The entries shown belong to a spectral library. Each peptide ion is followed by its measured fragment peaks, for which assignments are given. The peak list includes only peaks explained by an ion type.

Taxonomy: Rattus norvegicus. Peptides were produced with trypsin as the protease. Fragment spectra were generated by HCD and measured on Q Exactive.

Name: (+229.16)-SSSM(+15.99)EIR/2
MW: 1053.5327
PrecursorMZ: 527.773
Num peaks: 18
112.0867 15 immonium R-NH3
158.0921 54 y1-NH3+
175.1187 172 y1+
230.1699 127 tag ion
271.1754 36 y2-NH3+
288.2026 289 y2+
317.2016 30 b1+
404.2324 17 b2+
463.2709 52 a3+
473.2532 16 b3-H2O+
491.2646 45 b3+
495.7740 999 p-CH4SO++
518.7665 17 p-H2O++
574.3024 66 b4-CH4SO+
674.3418 21 y6-CH4SO+
703.3451 250 b5-CH4SO+
767.3439 38 b5+
816.4315 28 b6-CH4SO+
P(correct): 99%

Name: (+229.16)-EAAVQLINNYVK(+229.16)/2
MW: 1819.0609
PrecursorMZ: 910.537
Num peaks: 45
136.0757 52 immonium Y
228.1341 76 internal VQ
229.0929 54 internal NN
230.1701 935 tag ion
242.1495 41 internal QL
299.1711 45 internal AVQ
331.2177 246 a1+
359.2125 489 b1+
376.2755 860 y1+
392.1554 52 internal NNY
402.2547 138 a2+
430.2497 521 b2+
473.2919 140 a3+
475.3439 383 y2+
501.2869 999 b3+
572.3604 114 a4+
600.3551 618 b4+
638.4069 212 y3+
700.4194 96 a5+
728.4135 864 b5+
735.4246 40 y4-NH3+
752.4495 210 y4+
813.5042 72 a6+
841.4977 627 b6+
849.4648 63 y5-NH3+
866.4924 400 y5+
901.5333 41 p-H2O++
902.0240 199 p-NH3++
926.5896 33 a7+
954.5814 307 b7+
962.5542 33 y6-NH3+
979.5762 273 y6+
1068.6237 129 b8+
1075.6323 31 y7-NH3+
1092.6602 211 y7+
1182.6656 136 b9+
1203.6947 92 y8-NH3+
1220.7198 228 y8+
1302.7612 34 y9-NH3+
1317.7356 42 a10+
1319.7843 115 y9+
1345.7291 86 b10+
1390.8282 70 y10+
1444.8102 72 b11+
1461.8625 108 y11+
P(correct): 99%

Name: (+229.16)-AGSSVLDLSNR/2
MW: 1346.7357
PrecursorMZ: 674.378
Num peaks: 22
158.0921 54 y1-NH3+
175.1188 319 y1+
229.1175 32 internal LD
230.1699 704 tag ion
272.1346 136 y2-NH3+
273.2119 133 a1+
301.2072 162 b1+
328.1845 48 internal VLD
358.2291 36 b2+
359.1654 35 y3-NH3+
445.2612 45 b3+
471.2670 55 y4-H2O+
472.2518 38 y4-NH3+
489.2772 999 y4+
504.2954 51 a4+
532.2928 166 b4+
631.3607 350 b5+
665.3677 232 p-H2O++
744.4475 219 b6+
859.4698 996 b7+
972.5512 118 b8+
1047.5421 198 y10+
P(correct): 99%